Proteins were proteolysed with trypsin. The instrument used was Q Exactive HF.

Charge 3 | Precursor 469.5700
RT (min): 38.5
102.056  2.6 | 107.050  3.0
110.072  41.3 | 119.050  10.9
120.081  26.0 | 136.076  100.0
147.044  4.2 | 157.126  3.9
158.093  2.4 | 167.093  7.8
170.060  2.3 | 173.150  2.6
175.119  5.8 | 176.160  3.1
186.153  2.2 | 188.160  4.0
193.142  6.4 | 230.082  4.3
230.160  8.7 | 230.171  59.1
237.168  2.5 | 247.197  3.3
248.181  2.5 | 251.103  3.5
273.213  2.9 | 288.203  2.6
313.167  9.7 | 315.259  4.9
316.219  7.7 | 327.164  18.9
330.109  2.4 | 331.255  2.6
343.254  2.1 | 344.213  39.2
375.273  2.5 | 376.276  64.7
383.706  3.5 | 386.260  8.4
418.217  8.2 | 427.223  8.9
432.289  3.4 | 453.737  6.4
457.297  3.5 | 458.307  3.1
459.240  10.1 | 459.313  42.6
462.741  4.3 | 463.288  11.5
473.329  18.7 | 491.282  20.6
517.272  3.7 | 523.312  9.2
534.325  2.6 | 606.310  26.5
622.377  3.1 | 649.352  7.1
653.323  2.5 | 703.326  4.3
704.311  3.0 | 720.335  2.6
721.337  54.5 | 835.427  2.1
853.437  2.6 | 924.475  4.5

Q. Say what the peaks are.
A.
m/z 376.276: y1 +K[TMT6plex]
m/z 523.312: y2 +M[Oxidation]
m/z 344.213: b1 +[TMT6plex]-N
m/z 491.282: b2 +F
m/z 606.310: b3 +D
m/z 721.337: b4 +D
m/z 459.313: y2-CH4SO
m/z 622.377: y3-CH4SO
m/z 703.326: b4-H2O
m/z 704.311: b4-NH3
m/z 316.219: a1
m/z 463.288: a2
m/z 120.081: immonium F
m/z 136.076: immonium Y
m/z 230.171: cleaved tag

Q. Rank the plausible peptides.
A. [TMT6plex]-NFDDYM[Oxidation]K[TMT6plex]
How sure: 0.90
Alternative assignments: none in contention

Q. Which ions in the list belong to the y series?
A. y1 and y2.